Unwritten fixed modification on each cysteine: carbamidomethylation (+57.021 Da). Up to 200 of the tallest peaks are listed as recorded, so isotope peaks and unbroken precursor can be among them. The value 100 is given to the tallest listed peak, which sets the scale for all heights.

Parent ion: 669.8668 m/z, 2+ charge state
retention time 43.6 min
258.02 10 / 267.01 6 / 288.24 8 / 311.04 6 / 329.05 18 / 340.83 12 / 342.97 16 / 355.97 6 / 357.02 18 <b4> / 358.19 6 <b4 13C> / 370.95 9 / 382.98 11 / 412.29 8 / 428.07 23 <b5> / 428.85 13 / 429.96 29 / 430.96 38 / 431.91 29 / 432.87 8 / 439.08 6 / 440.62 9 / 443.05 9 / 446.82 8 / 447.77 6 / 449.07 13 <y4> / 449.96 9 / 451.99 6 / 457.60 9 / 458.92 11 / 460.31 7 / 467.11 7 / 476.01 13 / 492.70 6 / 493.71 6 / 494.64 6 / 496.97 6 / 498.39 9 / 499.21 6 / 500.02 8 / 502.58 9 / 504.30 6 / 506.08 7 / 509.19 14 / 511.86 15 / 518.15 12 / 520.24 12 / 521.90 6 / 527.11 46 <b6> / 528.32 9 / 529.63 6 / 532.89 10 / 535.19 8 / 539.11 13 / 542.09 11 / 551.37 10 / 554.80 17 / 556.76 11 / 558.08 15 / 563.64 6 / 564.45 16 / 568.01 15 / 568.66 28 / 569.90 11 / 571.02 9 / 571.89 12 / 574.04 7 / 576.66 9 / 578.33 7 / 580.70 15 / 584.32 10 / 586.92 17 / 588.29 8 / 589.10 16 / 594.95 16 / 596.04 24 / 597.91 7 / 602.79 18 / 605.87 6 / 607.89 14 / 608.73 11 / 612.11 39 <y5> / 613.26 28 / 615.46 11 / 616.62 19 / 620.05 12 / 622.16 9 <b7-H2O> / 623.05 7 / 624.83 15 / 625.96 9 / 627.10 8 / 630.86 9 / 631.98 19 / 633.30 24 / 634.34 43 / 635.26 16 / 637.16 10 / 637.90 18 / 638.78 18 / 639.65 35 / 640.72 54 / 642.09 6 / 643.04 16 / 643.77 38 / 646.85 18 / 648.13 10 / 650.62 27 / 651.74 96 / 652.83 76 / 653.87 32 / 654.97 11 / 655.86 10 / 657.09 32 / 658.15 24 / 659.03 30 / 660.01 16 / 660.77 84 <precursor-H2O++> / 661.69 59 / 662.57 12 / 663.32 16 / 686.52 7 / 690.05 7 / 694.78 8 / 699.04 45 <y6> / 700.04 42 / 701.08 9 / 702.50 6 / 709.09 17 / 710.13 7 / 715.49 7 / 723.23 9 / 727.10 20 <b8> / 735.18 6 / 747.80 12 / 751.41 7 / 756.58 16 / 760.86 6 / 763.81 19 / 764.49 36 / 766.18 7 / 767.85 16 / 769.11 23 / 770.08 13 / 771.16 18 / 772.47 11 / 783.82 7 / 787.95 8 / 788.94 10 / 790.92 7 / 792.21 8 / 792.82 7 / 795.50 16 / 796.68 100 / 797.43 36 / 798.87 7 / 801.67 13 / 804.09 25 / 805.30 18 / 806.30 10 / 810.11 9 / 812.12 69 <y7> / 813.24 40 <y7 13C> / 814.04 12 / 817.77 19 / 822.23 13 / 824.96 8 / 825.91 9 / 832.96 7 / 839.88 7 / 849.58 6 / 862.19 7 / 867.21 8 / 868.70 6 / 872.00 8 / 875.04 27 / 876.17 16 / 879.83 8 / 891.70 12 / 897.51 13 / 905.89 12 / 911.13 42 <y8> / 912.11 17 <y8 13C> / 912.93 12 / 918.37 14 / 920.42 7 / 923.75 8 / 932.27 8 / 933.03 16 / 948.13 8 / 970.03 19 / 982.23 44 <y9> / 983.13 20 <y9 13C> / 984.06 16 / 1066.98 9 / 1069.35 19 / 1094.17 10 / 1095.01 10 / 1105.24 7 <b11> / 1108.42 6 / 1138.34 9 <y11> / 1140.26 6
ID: VTGVAVLSYTNSK - almost certain
Mods: none; Chemical formula: C59H99N15O20; Backbone bonds with an ion: 8 of 12; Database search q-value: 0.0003; Order not fixed by the main ion series: V1-T2, G3-V4, T10-N11, S12-K13

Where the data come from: Untargeted LC-MS runs of samples labelled Opuntia (prickly pear cactus), in two groups coded E and EndoR that were acquired on different occasions. The digestion used trypsin. These are CID spectra. Fragment tolerance: 0.5 m/z.